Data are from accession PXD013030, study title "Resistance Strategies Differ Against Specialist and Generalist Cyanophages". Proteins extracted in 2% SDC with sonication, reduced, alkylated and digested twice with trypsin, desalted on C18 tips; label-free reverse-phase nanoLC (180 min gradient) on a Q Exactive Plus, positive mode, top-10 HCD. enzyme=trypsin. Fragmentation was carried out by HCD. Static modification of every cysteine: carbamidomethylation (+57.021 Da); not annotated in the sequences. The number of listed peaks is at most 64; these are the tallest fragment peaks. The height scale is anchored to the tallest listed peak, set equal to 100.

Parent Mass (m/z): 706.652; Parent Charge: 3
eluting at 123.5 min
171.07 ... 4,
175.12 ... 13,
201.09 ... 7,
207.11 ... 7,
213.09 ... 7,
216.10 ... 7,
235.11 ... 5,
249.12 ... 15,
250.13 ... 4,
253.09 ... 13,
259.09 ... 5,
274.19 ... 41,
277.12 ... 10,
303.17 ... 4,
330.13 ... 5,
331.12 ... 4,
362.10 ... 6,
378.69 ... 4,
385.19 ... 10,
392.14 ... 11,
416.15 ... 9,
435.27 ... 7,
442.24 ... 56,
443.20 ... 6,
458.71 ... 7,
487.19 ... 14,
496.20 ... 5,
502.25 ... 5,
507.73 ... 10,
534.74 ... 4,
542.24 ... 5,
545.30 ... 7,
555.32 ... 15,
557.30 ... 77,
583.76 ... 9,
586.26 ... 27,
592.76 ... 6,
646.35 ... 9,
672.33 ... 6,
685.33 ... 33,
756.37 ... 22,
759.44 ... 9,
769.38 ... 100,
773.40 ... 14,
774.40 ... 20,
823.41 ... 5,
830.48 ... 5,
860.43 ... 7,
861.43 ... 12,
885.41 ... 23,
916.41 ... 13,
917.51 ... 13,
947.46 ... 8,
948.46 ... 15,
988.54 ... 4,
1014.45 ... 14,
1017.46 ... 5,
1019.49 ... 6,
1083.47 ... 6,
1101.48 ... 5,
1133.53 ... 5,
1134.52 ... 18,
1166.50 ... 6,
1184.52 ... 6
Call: DHYAVVAEESTM(+15.99)PDPADVR
ID confidence: confident
Mods: oxidation on M12
Monoisotopic mass: 2116.9371 Da
Intensity explained: 68%
Backbone bonds with an ion: 15 of 18
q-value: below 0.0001
Interpreted peaks:
171.07 ... 4 "?",
175.12 ... 13 "y1",
201.09 ... 7 "internal-AE",
207.11 ... 7 "internal-YA-CO",
213.09 ... 7 "internal-PD",
216.10 ... 7 "?",
235.11 ... 5 "internal-YA",
249.12 ... 15 "?",
250.13 ... 4 "?",
253.09 ... 13 "b2",
259.09 ... 5 "internal-EE",
274.19 ... 41 "y2",
277.12 ... 10 "?",
303.17 ... 4 "?",
330.13 ... 5 "internal-AEE",
331.12 ... 4 "?",
362.10 ... 6 "?",
378.69 ... 4 "b7^2+",
385.19 ... 10 "y7^2+",
392.14 ... 11 "?",
416.15 ... 9 "b3",
435.27 ... 7 "?",
442.24 ... 56 "y4-H2O",
443.20 ... 6 "b8^2+",
458.71 ... 7 "y8^2+",
487.19 ... 14 "b4",
496.20 ... 5 "internal-PDPAD",
502.25 ... 5 "?",
507.73 ... 10 "b9^2+",
534.74 ... 4 "?",
542.24 ... 5 "b10-H2O^2+",
545.30 ... 7 "?",
555.32 ... 15 "?",
557.30 ... 77 "y5",
583.76 ... 9 "?",
586.26 ... 27 "b5",
592.76 ... 6 "b11-H2O^2+",
646.35 ... 9 "?",
672.33 ... 6 "y6",
685.33 ... 33 "b6",
756.37 ... 22 "b7",
759.44 ... 9 "?",
769.38 ... 100 "y7",
773.40 ... 14 "?",
774.40 ... 20 "?",
823.41 ... 5 "?",
830.48 ... 5 "?",
860.43 ... 7 "?",
861.43 ... 12 "?",
885.41 ... 23 "b8",
916.41 ... 13 "y8",
917.51 ... 13 "?",
947.46 ... 8 "?",
948.46 ... 15 "?",
988.54 ... 4 "?",
1014.45 ... 14 "b9",
1017.46 ... 5 "y9",
1019.49 ... 6 "?",
1083.47 ... 6 "b10-H2O",
1101.48 ... 5 "b10",
1133.53 ... 5 "?",
1134.52 ... 18 "?",
1166.50 ... 6 "?",
1184.52 ... 6 "b11-H2O"
Likely co-fragmented peptide: FEDASSPLMEQR (2+, m/z 705.32): b2 = 277.12, y2 = 303.17, b3 = 392.14, y6 = 773.40, y7 = 860.43, y8 = 947.46, y10 = 1133.53